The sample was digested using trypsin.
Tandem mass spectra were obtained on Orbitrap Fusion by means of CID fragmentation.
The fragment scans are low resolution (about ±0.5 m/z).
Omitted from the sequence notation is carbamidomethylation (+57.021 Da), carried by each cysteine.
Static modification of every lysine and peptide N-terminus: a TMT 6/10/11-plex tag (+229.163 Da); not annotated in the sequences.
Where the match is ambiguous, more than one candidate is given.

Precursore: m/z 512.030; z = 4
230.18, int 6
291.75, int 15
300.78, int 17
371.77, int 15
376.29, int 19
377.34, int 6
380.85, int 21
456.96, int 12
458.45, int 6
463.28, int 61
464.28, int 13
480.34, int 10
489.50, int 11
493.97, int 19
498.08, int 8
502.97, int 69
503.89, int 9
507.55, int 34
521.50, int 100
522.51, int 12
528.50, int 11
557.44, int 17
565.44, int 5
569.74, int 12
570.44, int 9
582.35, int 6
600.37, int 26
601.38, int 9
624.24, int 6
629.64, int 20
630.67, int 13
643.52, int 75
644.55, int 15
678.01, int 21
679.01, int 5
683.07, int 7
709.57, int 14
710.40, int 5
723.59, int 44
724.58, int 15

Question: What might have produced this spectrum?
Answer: RPVVGSSEPFCHSK
How sure: almost certain, 99%

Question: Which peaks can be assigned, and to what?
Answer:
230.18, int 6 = unassigned
291.75, int 15 = b3²⁺
300.78, int 17 = y3²⁺
371.77, int 15 = unassigned
376.29, int 19 = y1
377.34, int 6 = y1 13C
380.85, int 21 = y4²⁺
456.96, int 12 = b7²⁺
458.45, int 6 = unassigned
463.28, int 61 = y2
464.28, int 13 = y2 13C
480.34, int 10 = unassigned
489.50, int 11 = unassigned
493.97, int 19 = unassigned
498.08, int 8 = unassigned
502.97, int 69 = y6²⁺
503.89, int 9 = unassigned
507.55, int 34 = precursor-H2O⁴⁺
521.50, int 100 = b8²⁺
522.51, int 12 = unassigned
528.50, int 11 = b12³⁺
557.44, int 17 = b13³⁺
565.44, int 5 = b3-NH3
569.74, int 12 = b9²⁺
570.44, int 9 = unassigned
582.35, int 6 = unassigned
600.37, int 26 = y3
601.38, int 9 = y3 13C
624.24, int 6 = unassigned
629.64, int 20 = unassigned
630.67, int 13 = unassigned
643.52, int 75 = b10²⁺
644.55, int 15 = unassigned
678.01, int 21 = unassigned
679.01, int 5 = unassigned
683.07, int 7 = y10²⁺
709.57, int 14 = unassigned
710.40, int 5 = unassigned
723.59, int 44 = b11²⁺
724.58, int 15 = unassigned

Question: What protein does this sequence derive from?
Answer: Next to BRCA1 gene 1 protein (NBR1, Q14596), residues 261 to 274.

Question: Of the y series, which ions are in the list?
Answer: y1, y2, y3, y4, y6 and y10.

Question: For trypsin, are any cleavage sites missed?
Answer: No, none.